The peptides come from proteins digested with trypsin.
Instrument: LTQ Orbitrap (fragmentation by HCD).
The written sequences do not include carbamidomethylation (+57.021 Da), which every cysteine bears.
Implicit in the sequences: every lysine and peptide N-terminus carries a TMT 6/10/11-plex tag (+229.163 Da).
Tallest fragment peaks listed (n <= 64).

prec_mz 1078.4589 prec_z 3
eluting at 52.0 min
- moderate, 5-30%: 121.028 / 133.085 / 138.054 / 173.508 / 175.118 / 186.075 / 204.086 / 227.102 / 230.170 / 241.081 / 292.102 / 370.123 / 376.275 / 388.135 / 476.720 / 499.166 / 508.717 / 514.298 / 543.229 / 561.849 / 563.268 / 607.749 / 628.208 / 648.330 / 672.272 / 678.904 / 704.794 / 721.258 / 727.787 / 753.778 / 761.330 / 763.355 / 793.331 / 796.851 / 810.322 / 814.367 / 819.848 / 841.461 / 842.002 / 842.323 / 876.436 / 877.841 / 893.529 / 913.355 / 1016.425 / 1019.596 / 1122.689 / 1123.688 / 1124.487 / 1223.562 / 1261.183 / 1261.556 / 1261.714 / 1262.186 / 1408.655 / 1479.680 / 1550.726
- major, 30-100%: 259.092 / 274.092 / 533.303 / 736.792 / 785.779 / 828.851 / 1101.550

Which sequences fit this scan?
AM(+15.99)DNHSDS(+79.97)EEELAAFCPQLDDSTVAR
Assignment confidence: near certain, 98%
Alternatives: -

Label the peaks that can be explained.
{"175.118": "y1", "230.170": "cleaved tag", "241.081": "int(EE-H2O)", "259.092": "int(EE)", "370.123": "int(EEE-H2O)", "388.135": "int(EEE)", "508.717": "b7^2+", "533.303": "y5", "543.229": "b8-H3PO4^2+", "563.268": "b3", "607.749": "b9-H3PO4^2+", "648.330": "y6", "672.272": "b10-H3PO4^2+", "721.258": "b10^2+", "736.792": "b11-H3PO4^2+", "763.355": "y7", "785.779": "b11^2+", "793.331": "b12-H3PO4^2+", "814.367": "b5", "828.851": "b13-H3PO4^2+", "842.323": "b12^2+", "876.436": "y8", "877.841": "b13^2+", "913.355": "b14^2+", "1016.425": "b7", "1101.550": "y10", "1408.655": "y12", "1479.680": "y13", "1550.726": "y14"}